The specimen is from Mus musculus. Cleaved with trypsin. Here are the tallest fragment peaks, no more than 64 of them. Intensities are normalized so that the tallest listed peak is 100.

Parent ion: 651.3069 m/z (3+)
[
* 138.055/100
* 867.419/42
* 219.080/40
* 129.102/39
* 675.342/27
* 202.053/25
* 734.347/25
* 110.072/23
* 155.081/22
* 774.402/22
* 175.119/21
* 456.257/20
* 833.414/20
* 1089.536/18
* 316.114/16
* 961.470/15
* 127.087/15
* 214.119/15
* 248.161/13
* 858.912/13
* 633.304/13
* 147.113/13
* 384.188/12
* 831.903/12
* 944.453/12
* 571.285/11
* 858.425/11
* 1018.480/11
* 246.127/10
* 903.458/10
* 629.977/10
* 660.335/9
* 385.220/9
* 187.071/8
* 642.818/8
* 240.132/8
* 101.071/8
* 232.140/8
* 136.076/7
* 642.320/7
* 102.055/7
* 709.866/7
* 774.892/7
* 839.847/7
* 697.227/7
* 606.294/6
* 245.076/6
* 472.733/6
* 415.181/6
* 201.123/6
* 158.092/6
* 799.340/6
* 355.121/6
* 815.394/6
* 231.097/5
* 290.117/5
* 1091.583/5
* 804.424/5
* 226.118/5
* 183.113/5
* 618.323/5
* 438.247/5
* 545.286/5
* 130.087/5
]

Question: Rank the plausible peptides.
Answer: AM[+15.9949]ADEVTEKQVYDAHTK
Estimated confidence: near certain

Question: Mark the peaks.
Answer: 101.071 is imm. Q | 102.055 is imm. E | 110.072 is imm. H | 129.102 is y1-18 | 130.087 is y1-17 | 136.076 is imm. Y | 147.113 is y1 | 155.081 is b2-64 | 183.113 is int. VT-18 | 187.071 is int. AD | 201.123 is int. VT | 219.080 is b2 | 226.118 is b3-64 | 231.097 is int. TE | 245.076 is int. DE | 248.161 is y2 | 290.117 is b3 | 316.114 is int. ADE | 385.220 is y3 | 415.181 is int. ADEV | 438.247 is y4-18 | 456.257 is y4 | 545.286 is y9^2 | 571.285 is y5 | 629.977 is precursor-64^3 | 660.335 is y11^2 | 709.866 is y12^2 | 734.347 is y6 | 831.903 is y14^2 | 833.414 is y7 | 858.425 is y15-18^2 | 858.912 is y15-17^2 | 867.419 is y15^2 | 944.453 is y8-17 | 961.470 is y8

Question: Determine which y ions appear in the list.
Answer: y1, y2, y3, y4, y5, y6, y7, y8, y9, y11, y12, y14 and y15.

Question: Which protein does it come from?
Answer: Caveolin-1 (Cav1, P49817), residues 31 to 47.

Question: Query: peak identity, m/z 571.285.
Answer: Ion y5 is the peak at m/z 571.285: the last 5 residues (DAHTK), charge 1+.

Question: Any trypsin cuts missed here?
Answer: Count: 1. Location: after K9.